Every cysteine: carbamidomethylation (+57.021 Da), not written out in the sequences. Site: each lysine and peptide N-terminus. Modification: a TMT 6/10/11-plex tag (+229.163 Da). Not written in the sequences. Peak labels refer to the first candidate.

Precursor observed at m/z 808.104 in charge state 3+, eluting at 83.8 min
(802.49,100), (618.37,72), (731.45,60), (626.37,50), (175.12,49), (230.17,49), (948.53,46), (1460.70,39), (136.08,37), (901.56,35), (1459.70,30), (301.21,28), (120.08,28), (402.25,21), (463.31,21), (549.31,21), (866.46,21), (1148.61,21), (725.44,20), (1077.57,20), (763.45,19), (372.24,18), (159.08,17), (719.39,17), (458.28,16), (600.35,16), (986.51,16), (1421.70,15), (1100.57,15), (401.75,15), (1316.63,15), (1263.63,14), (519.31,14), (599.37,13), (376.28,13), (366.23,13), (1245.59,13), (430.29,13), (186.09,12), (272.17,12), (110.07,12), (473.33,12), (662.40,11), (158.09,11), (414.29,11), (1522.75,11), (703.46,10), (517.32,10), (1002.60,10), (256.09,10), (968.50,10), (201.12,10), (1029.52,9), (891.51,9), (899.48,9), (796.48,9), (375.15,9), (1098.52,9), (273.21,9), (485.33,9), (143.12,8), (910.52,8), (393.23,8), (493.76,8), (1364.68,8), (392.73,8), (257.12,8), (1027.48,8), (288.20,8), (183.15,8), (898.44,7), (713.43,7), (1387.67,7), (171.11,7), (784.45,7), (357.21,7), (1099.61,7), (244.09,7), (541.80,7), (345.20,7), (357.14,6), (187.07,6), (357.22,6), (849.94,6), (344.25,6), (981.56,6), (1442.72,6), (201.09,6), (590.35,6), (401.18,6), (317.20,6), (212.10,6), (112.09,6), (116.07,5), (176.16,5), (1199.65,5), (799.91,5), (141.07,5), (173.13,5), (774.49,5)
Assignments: Y immonium at 136.08; intact tag at 230.17; a1 at 273.21; b1 at 301.21; y1 at 376.28; b2 at 414.29; y2 at 463.31; b3 at 485.33; b4 at 599.37; y3 at 626.37; y4 at 725.44; b6 at 784.45; y5 at 796.48; b7 at 899.48; y6 at 910.52; b8-H2O at 968.50; y7 at 981.56; b8 at 986.51
Leading candidate: ALANNADSLVN(+0.98)GAANAVYSK
How sure: likely
Measured neutral mass: 2421.290 Da

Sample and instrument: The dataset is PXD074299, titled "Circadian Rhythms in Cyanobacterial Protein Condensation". The sample was sourced from Synechococcus elongatus PCC 7942 = FACHB-805. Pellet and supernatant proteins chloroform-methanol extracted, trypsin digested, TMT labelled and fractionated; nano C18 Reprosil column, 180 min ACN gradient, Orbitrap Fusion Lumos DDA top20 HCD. Sample details: strain: PCC 7942; time: dawn; extract: insoluble pellet fraction. Proteins were subjected to digestion with trypsin. Fragment spectra were generated by HCD and measured on Orbitrap Fusion Lumos.